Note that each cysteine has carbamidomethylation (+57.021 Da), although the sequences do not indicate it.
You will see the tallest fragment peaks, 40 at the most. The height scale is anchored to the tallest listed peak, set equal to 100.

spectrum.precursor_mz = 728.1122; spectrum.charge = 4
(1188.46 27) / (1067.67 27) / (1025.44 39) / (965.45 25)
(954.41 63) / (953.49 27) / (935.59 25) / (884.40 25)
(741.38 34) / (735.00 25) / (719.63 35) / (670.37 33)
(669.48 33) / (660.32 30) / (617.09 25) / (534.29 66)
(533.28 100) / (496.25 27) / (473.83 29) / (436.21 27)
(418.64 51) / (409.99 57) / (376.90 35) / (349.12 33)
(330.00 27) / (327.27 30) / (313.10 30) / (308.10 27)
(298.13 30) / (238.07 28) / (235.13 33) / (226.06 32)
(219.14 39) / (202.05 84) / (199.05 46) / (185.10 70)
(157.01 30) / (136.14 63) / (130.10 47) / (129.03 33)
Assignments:
y4	436.21
y5	533.28
y6	670.37
y7	741.38
y10	1025.44
y11	1188.46
b2	202.05
b3	330.00
y1-H2O	129.03
y1-NH3	130.10
y28-H2O³⁺	935.59
b2-NH3	185.10
b3-NH3	313.10
b5-H2O	496.25
imm. Y	136.14
Call: SNQPSSAVHSSTVIPTGAYGQVAHPMASK (0.90)
Formula: C124H197N37O42S
Theoretical neutral mass: 2908.4138 Da
Intensity explained: 43%
Bond coverage: 8 of 28
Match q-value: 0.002
From protein: Protein TANC2 (Tanc2, F1LTE0)
Position in protein: 1617-1645
Organism: Rattus norvegicus
Measured neutral mass: 2908.420 Da
Residues the ladder does not order: S1-N2, P4-A18, G20-V22, M26-K29

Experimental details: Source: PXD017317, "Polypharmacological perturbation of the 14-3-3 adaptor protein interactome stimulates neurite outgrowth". Material from Rattus norvegicus was analysed. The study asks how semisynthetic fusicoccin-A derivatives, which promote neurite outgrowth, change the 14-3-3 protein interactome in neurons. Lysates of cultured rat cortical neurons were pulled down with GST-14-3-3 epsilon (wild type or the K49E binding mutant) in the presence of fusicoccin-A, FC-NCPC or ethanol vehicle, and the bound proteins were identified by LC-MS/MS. The sample: material: cortical neuron lysate; time: 7 days in vitro; extract: GST-14-3-3 epsilon pull-down. The peptides come from proteins digested with trypsin. Instrument | Orbitrap Fusion. Low-resolution MS/MS; allow 0.5 m/z on fragment masses.